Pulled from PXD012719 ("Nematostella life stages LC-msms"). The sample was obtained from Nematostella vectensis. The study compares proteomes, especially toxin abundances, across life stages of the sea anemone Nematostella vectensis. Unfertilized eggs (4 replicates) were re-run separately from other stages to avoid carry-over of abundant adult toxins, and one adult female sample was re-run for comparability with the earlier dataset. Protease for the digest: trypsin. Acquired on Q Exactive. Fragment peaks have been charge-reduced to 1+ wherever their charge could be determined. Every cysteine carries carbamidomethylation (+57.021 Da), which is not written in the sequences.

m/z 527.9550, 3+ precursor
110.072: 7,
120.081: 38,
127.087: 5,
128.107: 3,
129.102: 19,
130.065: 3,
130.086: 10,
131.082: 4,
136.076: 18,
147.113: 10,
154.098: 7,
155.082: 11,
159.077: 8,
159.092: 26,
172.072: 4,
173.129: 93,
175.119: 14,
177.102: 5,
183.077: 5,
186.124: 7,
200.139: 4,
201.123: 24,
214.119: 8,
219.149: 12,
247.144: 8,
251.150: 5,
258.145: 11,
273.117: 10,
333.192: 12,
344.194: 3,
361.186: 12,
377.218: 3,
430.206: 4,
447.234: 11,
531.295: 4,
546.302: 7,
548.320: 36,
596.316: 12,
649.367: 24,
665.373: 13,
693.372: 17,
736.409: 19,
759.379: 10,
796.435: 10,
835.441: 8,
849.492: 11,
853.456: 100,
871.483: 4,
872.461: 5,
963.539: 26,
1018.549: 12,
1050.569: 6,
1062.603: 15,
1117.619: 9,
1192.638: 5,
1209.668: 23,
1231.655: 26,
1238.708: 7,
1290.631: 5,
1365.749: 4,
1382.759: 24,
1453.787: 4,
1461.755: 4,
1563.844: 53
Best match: QAGSIRYIFVNWK
Estimated confidence: very strong
Competing matches: none in contention
Modifications: none
Chemical formula: C75H112N20O18
Calculated monoisotopic mass: 1580.8463 Da
Precursor mass error: -2.0 ppm
Share of listed intensity explained: 34%
Backbone bonds with an ion: 8 of 12
From protein: Vitellogenin (NEMVEDRAFT_v1g205229, A7S177)
Location: 295-307
Protein's organism: Nematostella vectensis
Explained peaks: 120.081 = imm(F), 129.102 = y1-H2O+, 130.086 = y1-NH3+, 136.076 = imm(Y), 147.113 = y1+, 159.092 = imm(W), 183.077 = b2-NH3+, 258.145 = internal GSI, 333.192 = y2+, 361.186 = internal FVN, 430.206 = y3-NH3+, 447.234 = y3+, 546.302 = y4+, 596.316 = b6-NH3+, 693.372 = y5+, 759.379 = b7-NH3+, 871.483 = b8-H2O+, 872.461 = b8-NH3+, 1018.549 = b9-H2O+, 1117.619 = b10-H2O+, 1231.655 = b11-H2O+, 1238.708 = y9+, 1382.759 = y11+, 1453.787 = y12+